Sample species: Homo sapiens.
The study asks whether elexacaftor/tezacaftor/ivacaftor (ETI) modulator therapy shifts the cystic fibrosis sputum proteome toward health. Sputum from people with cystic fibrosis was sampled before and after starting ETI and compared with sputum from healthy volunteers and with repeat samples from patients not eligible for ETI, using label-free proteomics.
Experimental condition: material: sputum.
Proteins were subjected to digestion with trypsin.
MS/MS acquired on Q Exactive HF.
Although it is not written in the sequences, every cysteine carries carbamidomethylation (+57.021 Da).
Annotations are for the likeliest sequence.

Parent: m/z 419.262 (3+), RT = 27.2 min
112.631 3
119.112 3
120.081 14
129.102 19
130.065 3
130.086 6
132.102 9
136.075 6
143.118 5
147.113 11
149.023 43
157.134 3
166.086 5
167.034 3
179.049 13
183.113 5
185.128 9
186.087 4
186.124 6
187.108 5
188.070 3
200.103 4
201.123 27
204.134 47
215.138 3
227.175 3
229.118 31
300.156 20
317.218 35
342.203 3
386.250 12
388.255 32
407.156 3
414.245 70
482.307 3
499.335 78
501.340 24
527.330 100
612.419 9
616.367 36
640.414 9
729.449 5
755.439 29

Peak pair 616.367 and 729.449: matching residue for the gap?
Gap of 113.082 observed, consistent with residue mass 113.084 for leucine or isoleucine (L/I).

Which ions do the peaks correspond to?
y1: 147.113
y2: 204.134
y3: 317.218
y4: 388.255
y5: 501.340
y6: 616.367
y7: 729.449
b4: 414.245
b5: 527.330
b6: 640.414
b7: 755.439
y1-H2O: 129.102
y1-NH3: 130.086
y2-H2O: 186.124
y2-NH3: 187.108
a4: 386.250
a5: 499.335
a6: 612.419
int LA-CO: 157.134
int LS-H2O: 183.113
int LA: 185.128
int LS: 201.123
int LL: 227.175
int LD: 229.118
int DLA: 300.156
int LLD: 342.203

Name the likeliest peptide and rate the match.
* RLSGLLDLALGK: 99%